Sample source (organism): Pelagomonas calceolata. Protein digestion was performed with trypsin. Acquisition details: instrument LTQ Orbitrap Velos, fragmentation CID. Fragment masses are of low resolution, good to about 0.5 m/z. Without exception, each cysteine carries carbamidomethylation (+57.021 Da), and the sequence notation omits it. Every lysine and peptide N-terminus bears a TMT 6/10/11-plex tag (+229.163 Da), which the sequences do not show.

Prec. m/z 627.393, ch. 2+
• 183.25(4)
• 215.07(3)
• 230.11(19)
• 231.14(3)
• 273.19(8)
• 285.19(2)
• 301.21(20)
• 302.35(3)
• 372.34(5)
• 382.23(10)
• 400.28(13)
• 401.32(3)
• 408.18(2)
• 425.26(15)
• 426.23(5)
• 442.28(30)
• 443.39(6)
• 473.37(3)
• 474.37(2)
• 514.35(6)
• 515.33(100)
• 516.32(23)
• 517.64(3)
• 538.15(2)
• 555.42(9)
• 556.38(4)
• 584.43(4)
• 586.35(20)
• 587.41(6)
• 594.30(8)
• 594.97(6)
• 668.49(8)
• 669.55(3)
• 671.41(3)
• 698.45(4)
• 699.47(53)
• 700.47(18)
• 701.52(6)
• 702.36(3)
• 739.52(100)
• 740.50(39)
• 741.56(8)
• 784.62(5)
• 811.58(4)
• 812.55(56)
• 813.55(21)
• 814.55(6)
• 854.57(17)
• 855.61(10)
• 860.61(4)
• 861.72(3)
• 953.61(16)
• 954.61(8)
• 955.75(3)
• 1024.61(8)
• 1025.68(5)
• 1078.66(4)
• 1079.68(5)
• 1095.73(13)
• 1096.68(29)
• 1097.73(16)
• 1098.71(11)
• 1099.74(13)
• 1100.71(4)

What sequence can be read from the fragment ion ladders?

With m/z 627.393 and charge 2+, the precursor has a neutral mass of 1252.771 Da.

Beginning at water plus a proton (19.018), read the y ions from the C-terminus:
y 442.28: +423.26 = a gap, not read here
y 555.42: +113.14 = L/I
y 668.49: +113.07 = L/I
y 739.52: +71.03 = A
y 854.57: +115.05 = D
y 953.61: +99.04 = V
Gap between the last y ion and the whole peptide (MH+): 300.17 = A with the terminal +229.16

From the N-terminus, the b series, with one proton (1.007) as its origin:
b1 301.21: +300.20 = A with the terminal +229.16
b2 400.28: +99.07 = V
b3 515.33: +115.05 = D
b4 586.35: +71.02 = A
b5 699.47: +113.12 = L/I
b6 812.55: +113.08 = L/I
b 1079.68: +267.13 = a gap, not read here
Mass difference, last b ion to MH+ minus H2O: 156.09 = R

Together the steps give AVDALL<gap 267.13>R, with each open stretch written as its mass. I and L are not distinguished.

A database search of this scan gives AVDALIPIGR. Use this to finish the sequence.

267.13: PIG, 267.158 by calculation
The peptide's calculated mass is 1252.771 Da.

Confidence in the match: near certain, 99%
Identified fragments: y2-NH3 at 215.07; a1 at 273.19; b1 at 301.21; a2 at 372.34; b2-H2O at 382.23; b2 at 400.28; b2 M+1 at 401.32; y4-NH3 at 425.26; y4-NH3 M+1 at 426.23; y4 at 442.28; y4 M+1 at 443.39; b3 at 515.33; b3 M+1 at 516.32; y5 at 555.42; y5 M+1 at 556.38; b4 at 586.35; b4 M+1 at 587.41; y6 at 668.49; y6 M+1 at 669.55; b5 at 699.47; b5 M+1 at 700.47; y7 at 739.52; y7 M+1 at 740.50; b6 at 812.55; b6 M+1 at 813.55; y8 at 854.57; y8 M+1 at 855.61; y9 at 953.61; y9 M+1 at 954.61; b9 at 1079.68